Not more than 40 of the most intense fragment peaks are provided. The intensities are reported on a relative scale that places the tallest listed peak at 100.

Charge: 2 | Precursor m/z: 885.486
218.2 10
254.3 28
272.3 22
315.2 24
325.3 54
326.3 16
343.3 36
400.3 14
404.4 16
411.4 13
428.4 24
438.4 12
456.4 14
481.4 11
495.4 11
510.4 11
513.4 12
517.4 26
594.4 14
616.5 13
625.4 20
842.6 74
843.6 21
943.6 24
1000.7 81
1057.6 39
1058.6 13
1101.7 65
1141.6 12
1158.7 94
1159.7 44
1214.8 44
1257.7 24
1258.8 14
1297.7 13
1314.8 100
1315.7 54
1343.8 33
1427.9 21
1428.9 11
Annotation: y2 at 218.2, y4 at 404.4, y5 at 517.4, y6 at 616.5, y8 at 842.6, y9 at 943.6, y10 at 1057.6, y11 at 1158.7, y12 at 1257.7, y13 at 1314.8, y14 at 1427.9, b3 at 272.3, b4 at 343.3, b5 at 456.4, b6 at 513.4, y11-NH3 at 1141.6, y13-NH3 at 1297.7, b3-H2O at 254.3, b4-H2O at 325.3, b5-H2O at 438.4, b6-H2O at 495.4, b7-H2O at 594.4, a5 at 428.4, a4 or y3-H2O at 315.2, y8 isotope at 843.6, y10 isotope at 1058.6, y11 isotope at 1159.7, y12 isotope at 1258.8, y13 isotope at 1315.7, y14 isotope at 1428.9
Interpretation: GLTALGVTNTPEVLADAK 0.99
Modifications: none
Formula: C77H132N20O27
Calculated monoisotopic mass: 1768.9571 Da
Matched intensity: 74%
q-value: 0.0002
Neutral mass: 1768.957 Da
Residues whose order the peaks leave open: G1-T3, P11-E12, A15-D16, A17-K18

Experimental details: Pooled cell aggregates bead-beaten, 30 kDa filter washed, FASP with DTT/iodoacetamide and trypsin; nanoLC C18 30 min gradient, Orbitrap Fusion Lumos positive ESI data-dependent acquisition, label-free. Sample details: organism: enrichment culture (Acetobacterium wieringae and Comamonas sp.); material: cells; medium: H2/bicarbonate minimal medium; treatment: no isoprene; time: 10 days. Digested with trypsin. Instrument: Orbitrap Fusion Lumos (fragmentation by HCD). Low-resolution MS/MS; allow 0.5 m/z on fragment masses.